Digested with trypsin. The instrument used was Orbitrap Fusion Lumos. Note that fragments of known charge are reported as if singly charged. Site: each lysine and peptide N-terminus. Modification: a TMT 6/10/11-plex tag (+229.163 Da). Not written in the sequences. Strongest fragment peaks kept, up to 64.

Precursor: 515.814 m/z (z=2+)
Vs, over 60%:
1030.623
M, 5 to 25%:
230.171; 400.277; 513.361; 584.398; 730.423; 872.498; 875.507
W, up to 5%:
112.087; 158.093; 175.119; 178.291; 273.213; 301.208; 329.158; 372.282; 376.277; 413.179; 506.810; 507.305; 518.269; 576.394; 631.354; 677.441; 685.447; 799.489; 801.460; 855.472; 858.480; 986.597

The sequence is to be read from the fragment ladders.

The precursor is at m/z 515.814, its charge is 2+, and its neutral mass is 1029.613 Da.

y series from the C-terminal end, starting value H2O + H+ (19.018):
y1 175.119: +156.101 = R
y? 518.269: +343.150 = a gap, left open
y? 631.354: +113.085 = L/I
y? 730.423: +99.069 = V
The whole peptide (MH+) lies 300.20 above the last y ion, matching A with the terminal +229.16

b ions read from the N-terminal end; the starting point is a proton (1.007):
b1 301.208: +300.201 = A with the terminal +229.16
b2 400.277: +99.069 = V
b3 513.361: +113.084 = L/I
b4 584.398: +71.037 = A
b5 685.447: +101.049 = T
b6 799.489: +114.042 = N
How far from the last b ion to MH+ minus water? 213.12 = a gap that may be G + R, or N + V (this step gives no order)

b 799.489 plus y 175.119 differs from the neutral mass plus two protons by 57.02 = G

Match = AVLATNGR, mass (calc.) = 1029.613 Da. Telling L from I takes more than these masses.

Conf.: confident
What each peak is:
  112.087 imm(R-NH3)
  158.093 y1-NH3
  175.119 y1
  230.171 tag ion
  273.213 a1
  301.208 b1
  329.158 y3-NH3
  372.282 a2
  400.277 b2
  506.810 precursor-H2O++
  507.305 precursor-NH3++
  513.361 b3
  518.269 y5
  584.398 b4
  631.354 y6
  685.447 b5
  730.423 y7
  799.489 b6
  1030.623 precursor